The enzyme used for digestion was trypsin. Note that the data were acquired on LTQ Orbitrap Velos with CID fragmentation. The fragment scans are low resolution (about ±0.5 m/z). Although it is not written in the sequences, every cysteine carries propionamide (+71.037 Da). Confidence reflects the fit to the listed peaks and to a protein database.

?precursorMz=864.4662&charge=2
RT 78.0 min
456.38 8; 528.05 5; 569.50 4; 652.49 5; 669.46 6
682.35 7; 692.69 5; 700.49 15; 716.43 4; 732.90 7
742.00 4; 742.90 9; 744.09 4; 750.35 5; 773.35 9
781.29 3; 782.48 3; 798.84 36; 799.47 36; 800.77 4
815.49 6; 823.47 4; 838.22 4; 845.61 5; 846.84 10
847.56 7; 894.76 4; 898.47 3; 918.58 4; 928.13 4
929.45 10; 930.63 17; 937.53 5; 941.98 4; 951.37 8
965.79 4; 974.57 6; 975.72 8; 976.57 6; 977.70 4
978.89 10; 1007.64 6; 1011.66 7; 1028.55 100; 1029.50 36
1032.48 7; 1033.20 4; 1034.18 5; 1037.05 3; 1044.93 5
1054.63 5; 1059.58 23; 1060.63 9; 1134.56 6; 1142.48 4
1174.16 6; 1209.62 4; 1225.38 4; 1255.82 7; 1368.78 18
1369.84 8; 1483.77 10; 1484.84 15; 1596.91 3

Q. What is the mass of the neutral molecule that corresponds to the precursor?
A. Applying (m/z − 1.00728) × 2 yields 1726.918 Da.

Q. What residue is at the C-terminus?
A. Leucine or isoleucine (L/I).

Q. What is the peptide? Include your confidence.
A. {"DAALNAIEMVNLLDII": "confident, 99%"}

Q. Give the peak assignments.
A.
652.49 b7-NH3
669.46 b7
700.49 y6
799.47 y7
929.45 b9
930.63 y8
1028.55 b10
1029.50 b10 isotope
1059.58 y9
1060.63 y9 isotope
1142.48 b11
1255.82 b12
1368.78 b13
1369.84 b13 isotope
1483.77 b14
1596.91 b15

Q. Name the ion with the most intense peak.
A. The signal at m/z 1028.55 is annotated b10: the first 10 residues (DAALNAIEMV), charge 1+.

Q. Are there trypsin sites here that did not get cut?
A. Missed cleavages: none.

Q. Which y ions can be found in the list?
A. y6, y7, y8 and y9.